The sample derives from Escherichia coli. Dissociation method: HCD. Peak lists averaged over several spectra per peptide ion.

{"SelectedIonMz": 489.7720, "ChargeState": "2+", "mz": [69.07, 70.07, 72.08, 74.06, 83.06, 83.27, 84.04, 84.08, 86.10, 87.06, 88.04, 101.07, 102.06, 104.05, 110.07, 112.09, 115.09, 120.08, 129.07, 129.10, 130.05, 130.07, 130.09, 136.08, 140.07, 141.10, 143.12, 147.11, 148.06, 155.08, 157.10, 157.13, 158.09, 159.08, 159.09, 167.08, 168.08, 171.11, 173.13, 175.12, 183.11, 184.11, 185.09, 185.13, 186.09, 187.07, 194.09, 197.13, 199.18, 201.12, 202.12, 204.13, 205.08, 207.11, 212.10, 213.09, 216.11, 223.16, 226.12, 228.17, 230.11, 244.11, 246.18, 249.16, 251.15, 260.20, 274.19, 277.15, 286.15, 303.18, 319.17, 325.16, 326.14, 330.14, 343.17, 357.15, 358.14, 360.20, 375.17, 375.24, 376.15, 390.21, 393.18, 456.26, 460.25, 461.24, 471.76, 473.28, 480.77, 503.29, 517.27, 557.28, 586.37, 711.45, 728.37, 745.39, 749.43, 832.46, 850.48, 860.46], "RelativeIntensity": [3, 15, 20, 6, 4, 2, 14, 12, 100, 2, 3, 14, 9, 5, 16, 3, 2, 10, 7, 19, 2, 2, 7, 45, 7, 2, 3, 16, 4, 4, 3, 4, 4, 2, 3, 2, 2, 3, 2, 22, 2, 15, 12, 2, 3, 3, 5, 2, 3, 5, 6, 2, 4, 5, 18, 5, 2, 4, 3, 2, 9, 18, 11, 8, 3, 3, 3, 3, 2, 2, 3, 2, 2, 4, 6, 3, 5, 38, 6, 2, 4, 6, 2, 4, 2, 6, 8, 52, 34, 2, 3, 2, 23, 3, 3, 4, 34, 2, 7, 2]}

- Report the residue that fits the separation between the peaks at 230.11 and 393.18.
  The gap equals 163.07 and corresponds to tyrosine (Y), which has a residue mass of 163.06.

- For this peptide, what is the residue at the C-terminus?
  R = arginine.

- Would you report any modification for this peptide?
  Modifications to report: none.

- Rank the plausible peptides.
  - QTYILGQR 0.99

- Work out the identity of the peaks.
  74.06 imm T | 84.04 imm Q-NH3 | 86.10 imm L/I | 101.07 a1 | 112.09 imm R-NH3 | 136.08 imm Y | 143.12 int. LG-CO | 158.09 y1-NH3 | 171.11 int. LG | 175.12 y1 | 186.09 int. GQ | 202.12 a2 | 212.10 b2-H2O | 213.09 b2-NH3 | 230.11 b2 | 249.16 int. YI-CO | 277.15 int. YI | 286.15 y2-NH3 | 303.18 y2 | 343.17 y3-NH3 | 360.20 y3 | 375.17 b3-H2O | 376.15 b3-NH3 | 393.18 b3 | 456.26 y4-NH3 | 473.28 y4 | 480.77 parent-H2O^2 | 586.37 y5 | 749.43 y6 | 850.48 y7

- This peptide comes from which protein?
  Osmotically-inducible putative lipoprotein OsmE (osmE, P0ADB1), residues 69 to 76.

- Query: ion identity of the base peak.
  At m/z 86.10 the ion is imm L/I, which denotes the immonium ion of leucine or isoleucine.